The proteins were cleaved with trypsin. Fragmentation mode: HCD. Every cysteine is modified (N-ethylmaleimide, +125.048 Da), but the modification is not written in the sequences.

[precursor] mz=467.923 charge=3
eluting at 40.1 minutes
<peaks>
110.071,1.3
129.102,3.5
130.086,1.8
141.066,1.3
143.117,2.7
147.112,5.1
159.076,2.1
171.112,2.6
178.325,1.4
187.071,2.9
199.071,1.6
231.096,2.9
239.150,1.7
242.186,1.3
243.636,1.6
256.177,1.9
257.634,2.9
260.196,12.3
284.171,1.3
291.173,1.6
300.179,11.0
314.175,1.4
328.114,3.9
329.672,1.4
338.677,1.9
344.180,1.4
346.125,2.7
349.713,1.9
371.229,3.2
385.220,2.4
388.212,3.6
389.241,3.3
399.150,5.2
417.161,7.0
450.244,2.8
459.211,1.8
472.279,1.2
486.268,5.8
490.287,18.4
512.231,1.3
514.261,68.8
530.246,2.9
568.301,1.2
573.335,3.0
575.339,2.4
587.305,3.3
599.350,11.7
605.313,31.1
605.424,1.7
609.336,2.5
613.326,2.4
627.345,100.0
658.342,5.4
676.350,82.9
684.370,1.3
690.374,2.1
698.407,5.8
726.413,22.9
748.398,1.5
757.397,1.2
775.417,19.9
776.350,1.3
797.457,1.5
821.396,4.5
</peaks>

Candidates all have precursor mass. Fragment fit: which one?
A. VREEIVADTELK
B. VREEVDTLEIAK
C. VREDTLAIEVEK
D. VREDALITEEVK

Answer: A, VREEIVADTELK. Ion matches (b and y): 17 for A, 6 for B, 3 for C and 6 for D.

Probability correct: 99%
Fragment assignments:
mz,ion
129.102,y1-H2O
130.086,y1-NH3
143.117,internal-VA-CO
147.112,y1
159.076,internal-AD-CO
171.112,internal-VA
187.071,internal-AD
231.096,internal-TE
239.150,b2-NH3
242.186,y2-H2O
256.177,b2
257.634,b4(2+)
260.196,y2
314.175,b5(2+)
328.114,internal-DTE-H2O
329.672,y6-H2O(2+)
338.677,y6(2+)
344.180,internal-TEL
346.125,internal-DTE
371.229,y3-H2O
385.220,b3
388.212,y7(2+)
389.241,y3
417.161,internal-ADTE
459.211,internal-DTEL
472.279,y4-H2O
486.268,a4
490.287,y4
514.261,b4
587.305,y5-H2O
599.350,a5
605.313,y5
609.336,b5-H2O
627.345,b5
658.342,y6-H2O
676.350,y6
726.413,b6
775.417,y7
797.457,b7